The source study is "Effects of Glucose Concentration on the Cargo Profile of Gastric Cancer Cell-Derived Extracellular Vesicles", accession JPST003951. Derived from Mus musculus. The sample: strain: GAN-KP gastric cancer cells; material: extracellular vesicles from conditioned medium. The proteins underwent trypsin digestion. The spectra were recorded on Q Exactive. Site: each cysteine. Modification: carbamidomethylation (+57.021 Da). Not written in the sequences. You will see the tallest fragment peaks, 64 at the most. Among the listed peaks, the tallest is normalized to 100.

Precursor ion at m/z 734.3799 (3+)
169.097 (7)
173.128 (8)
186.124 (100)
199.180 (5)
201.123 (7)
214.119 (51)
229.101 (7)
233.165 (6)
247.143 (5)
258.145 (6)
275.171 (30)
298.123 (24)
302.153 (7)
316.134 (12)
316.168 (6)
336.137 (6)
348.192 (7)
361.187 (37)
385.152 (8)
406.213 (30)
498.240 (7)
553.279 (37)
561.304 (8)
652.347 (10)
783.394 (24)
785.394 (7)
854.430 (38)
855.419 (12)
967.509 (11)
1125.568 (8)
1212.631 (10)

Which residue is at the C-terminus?
Lysine, i.e. K.

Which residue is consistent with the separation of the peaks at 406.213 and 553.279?
Measured gap 147.066 versus residue mass 147.068: a match to phenylalanine (F).

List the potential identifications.
NVFLSPMSISSALAMVFMGAK
Confidence: near certain

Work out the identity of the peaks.
186.12 = a2, 201.12 = y2-NH3, 214.12 = b2, 229.10 = int. PM, 247.14 = int. VF, 258.15 = y3-NH3, 275.17 = y3, 298.12 = int. SPM-H2O, 302.15 = int. AMV, 316.13 = int. SPM, 316.17 = int. LAM, 336.14 = int. FMG, 348.19 = int. FLS, 361.19 = b3, 406.21 = y4, 553.28 = y5, 561.30 = b5, 652.35 = y6, 783.39 = y7, 854.43 = y8, 855.42 = y17-H2O 2+, 967.51 = y9, 1125.57 = y11, 1212.63 = y12

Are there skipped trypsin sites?
No missed sites.

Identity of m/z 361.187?
At m/z 361.187: b3, corresponding to the first 3 residues (NVF), charge 1+.

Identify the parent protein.
Serpin B6 (Serpinb6, Q60854), residues 26 to 46 (not unique: other genes encoding it, 1).